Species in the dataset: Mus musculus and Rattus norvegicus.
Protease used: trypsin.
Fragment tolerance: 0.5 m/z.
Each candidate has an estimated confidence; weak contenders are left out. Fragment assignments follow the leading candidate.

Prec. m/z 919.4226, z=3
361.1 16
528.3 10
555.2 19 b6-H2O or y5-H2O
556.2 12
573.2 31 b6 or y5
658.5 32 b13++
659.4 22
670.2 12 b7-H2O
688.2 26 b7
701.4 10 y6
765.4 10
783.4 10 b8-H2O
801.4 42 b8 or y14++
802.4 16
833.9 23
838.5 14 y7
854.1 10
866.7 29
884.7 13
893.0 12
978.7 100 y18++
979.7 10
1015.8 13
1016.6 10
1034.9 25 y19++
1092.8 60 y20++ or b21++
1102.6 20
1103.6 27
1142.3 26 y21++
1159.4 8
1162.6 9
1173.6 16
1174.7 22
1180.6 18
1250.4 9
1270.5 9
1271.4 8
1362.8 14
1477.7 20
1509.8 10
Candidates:
1. (-17.03)-QTSSSVDIIPGSC(+57.02)NSSNNSHQPLTSR | 0.90
Calculated mass: 2755.2467 Da | Error: -0.3 ppm | Bond coverage: 6 of 25 | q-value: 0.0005 | From protein: Metabotropic glycine receptor (Gpr158, Q8C419) | Organism: Mus musculus | Precursor neutral mass: 2755.246 Da | Stretches of unproven order: Q1-S5, V6-D7, I9-C13, N14-S19, Q21-R26